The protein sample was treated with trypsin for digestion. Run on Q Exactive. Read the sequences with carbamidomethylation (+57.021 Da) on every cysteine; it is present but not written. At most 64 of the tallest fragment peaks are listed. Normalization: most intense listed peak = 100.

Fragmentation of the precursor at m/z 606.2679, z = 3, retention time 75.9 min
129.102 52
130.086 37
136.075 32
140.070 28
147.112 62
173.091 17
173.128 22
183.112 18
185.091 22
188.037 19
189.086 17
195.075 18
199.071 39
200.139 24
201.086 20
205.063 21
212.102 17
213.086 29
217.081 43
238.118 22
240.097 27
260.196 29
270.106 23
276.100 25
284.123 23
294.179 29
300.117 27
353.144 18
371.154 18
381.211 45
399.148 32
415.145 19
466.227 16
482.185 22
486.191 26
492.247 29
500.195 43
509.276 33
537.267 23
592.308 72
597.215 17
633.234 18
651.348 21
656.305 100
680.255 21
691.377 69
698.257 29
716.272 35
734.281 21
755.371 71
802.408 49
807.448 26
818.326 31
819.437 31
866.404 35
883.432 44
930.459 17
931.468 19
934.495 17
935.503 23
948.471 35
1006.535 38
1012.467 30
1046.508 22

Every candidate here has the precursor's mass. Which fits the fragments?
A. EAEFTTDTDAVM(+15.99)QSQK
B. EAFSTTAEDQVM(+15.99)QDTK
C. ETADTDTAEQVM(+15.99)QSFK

ETADTDTAEQVM(+15.99)QSFK (C). b and y ions with a match: 2 for A, 2 for B and 9 for C.

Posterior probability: 0.99
Peaks accounted for: y1 at 147.112, y2 at 294.179, y3 at 381.211, y5 at 656.305, y6 at 755.371, y7 at 883.432, y8 at 1012.467, b6 at 633.234, b7 at 734.281, y1-H2O at 129.102, y1-NH3 at 130.086, y4-NH3 at 492.247, y5-CH4SO at 592.308, y6-CH4SO at 691.377, y7-CH4SO at 819.437, y7-NH3 at 866.404, y8-CH4SO at 948.471, b2-H2O at 213.086, b3-H2O at 284.123, b4-H2O at 399.148, b5-H2O at 500.195, b7-H2O at 716.272
Probably mixed in: GM(+15.99)AGAGVLAGFDK [z=2] - b2 at 205.063, b3 at 276.100, y4 at 466.227, y5 at 537.267, y10 at 934.495